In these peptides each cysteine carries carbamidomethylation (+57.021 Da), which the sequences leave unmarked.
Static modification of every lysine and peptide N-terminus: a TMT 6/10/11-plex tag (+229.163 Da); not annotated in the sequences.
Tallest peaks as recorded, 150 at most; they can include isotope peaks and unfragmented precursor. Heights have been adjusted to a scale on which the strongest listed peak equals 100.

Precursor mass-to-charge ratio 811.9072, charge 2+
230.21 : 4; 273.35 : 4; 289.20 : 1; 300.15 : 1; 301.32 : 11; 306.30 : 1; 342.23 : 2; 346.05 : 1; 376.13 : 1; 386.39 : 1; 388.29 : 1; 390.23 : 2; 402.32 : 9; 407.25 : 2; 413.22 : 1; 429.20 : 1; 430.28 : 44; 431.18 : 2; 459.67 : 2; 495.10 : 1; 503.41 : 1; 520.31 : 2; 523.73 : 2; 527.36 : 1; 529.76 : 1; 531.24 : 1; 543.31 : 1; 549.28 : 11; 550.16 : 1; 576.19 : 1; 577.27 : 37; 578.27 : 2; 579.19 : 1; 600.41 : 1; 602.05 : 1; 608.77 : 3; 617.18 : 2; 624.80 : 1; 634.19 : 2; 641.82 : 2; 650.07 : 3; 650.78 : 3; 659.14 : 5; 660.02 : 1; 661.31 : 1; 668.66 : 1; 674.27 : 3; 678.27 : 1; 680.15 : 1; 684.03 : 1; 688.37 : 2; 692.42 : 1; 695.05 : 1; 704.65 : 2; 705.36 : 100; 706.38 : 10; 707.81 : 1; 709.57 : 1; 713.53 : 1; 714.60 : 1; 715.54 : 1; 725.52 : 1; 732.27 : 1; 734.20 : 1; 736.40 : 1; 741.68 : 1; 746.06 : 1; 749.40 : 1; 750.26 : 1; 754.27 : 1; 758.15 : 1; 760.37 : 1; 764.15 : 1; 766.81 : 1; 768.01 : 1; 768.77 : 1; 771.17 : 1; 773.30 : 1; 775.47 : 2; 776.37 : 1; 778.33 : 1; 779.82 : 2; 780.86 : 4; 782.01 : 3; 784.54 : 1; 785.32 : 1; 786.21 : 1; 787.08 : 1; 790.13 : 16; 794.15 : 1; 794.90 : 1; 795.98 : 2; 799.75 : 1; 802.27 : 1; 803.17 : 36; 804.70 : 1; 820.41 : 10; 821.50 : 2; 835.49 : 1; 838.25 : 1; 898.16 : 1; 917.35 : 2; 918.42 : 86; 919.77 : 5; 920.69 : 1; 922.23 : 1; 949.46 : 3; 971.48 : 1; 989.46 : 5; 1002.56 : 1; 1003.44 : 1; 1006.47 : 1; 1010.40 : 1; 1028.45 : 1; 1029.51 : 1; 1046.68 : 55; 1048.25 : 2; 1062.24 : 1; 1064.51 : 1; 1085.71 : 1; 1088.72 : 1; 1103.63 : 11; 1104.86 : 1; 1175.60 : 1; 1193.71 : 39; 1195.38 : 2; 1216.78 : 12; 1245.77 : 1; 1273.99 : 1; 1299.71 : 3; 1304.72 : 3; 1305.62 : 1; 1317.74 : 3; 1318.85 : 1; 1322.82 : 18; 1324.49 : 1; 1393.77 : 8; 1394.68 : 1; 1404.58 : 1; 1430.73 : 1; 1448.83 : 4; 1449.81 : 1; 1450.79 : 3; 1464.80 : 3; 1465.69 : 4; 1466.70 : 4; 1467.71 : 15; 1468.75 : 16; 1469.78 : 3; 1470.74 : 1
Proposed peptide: AEFPEDANITMR - 99%
Mods: only the fixed ones; Share of listed intensity explained: 72%; Precursor neutral mass: 1621.800 Da
Fragment assignments: 407.25 [y3 +TMR], 520.31 [y4 +I], 705.36 [y6 +AN], 820.41 [y7 +D], 949.46 [y8 +E], 1046.68 [y9 +P], 1193.71 [y10 +F], 1322.82 [y11 +E], 301.32 [b1 +A], 430.28 [b2 +E], 577.27 [b3 +F], 674.27 [b4 +P], 918.42 [b6 +ED], 989.46 [b7 +A], 1103.63 [b8 +N], 1216.78 [b9 +I], 1317.74 [b10 +T], 1448.83 [b11 +M], 390.23 [y3-NH3], 1304.72 [y11-H2O], 1299.71 [b10-H2O], 273.35 [a1], 402.32 [a2], 549.28 [a3], 775.47 [a5], 803.17 [precursor-H2O(2+)], 431.18 [b2+i], 578.27 [b3+i], 706.38 [y6+i], 821.50 [y7+i], 1305.62 [y11-H2O+i], 1318.85 [b10+i], 1449.81 [b11+i]

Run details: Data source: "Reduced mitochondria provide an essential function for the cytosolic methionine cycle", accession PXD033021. The sample was prepared from Paratrimastix pyriformis. Sample details: material: cells; tmt channels: differential centrifugation subcellular fractions (LOPIT). Peptides were produced with trypsin as the protease. Precursors were fragmented using CID; instrument: Orbitrap Fusion. Fragment tolerance: 0.5 m/z.